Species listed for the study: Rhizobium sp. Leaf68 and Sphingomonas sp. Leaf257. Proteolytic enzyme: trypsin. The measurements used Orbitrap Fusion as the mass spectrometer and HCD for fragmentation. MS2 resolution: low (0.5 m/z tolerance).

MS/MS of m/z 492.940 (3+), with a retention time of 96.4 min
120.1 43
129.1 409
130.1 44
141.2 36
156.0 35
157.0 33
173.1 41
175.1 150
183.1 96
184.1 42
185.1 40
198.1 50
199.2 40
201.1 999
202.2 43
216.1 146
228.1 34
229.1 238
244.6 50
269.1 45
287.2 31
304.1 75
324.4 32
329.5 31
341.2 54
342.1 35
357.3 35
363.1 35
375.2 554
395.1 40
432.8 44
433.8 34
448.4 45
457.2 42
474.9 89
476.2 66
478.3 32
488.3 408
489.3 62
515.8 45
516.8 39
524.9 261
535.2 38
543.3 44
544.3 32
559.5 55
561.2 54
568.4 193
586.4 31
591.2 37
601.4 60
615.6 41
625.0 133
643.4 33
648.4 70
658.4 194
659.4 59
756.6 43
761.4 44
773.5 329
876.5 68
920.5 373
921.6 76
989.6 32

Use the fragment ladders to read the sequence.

At charge 3+, a precursor m/z of 492.940 gives a neutral mass of 1475.798 Da.

Stepping through the y ions from the C-terminus, beginning from water plus a proton (19.018):
y1 175.1: +156.1 = R
y2 304.1: +129.0 = E
y3 375.2: +71.1 = A
y4 488.3: +113.1 = L/I
y5 601.4: +113.1 = L/I
y6 658.4: +57.0 = G
y7 773.5: +115.1 = D
y8 920.5: +147.0 = F
Last y -> MH+ (whole peptide): 556.3 = a gap that this step does not resolve

The b ladder begins at 1.007 (a proton) and is read from the N-terminus:
b2 229.1: +228.1 = a gap consistent with D + L/I, or E + V, or M + P, or N + N
b? 876.5: +647.4 = a gap that this step does not resolve
b? 989.6: +113.1 = L/I

Between the cleavages of b 229.1 and y 920.5, by the precursor mass: 328.2 = a gap that this step does not resolve

Sequence with mass gaps: {228.1}{328.2}FDGLLAER. L = Leu or Ile.

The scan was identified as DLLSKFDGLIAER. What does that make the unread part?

DL accounts for the 228.1 gap (calc. 228.111).
LSK accounts for the 328.2 gap (calc. 328.211).
Whole peptide: calculated 1475.798 Da, measured 1475.798.

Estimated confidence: high, 99%
Marked peaks: 120.1 -> immonium F; 175.1 -> y1; 201.1 -> a2; 229.1 -> b2; 287.2 -> y2-NH3; 304.1 -> y2; 357.3 -> y3-H2O; 375.2 -> y3; 488.3 -> y4; 489.3 -> y4 13C; 524.9 -> y9²⁺; 568.4 -> y10²⁺; 601.4 -> y5; 625.0 -> y11²⁺; 658.4 -> y6; 659.4 -> y6 13C; 773.5 -> y7; 876.5 -> b8; 920.5 -> y8; 921.6 -> y8 13C; 989.6 -> b9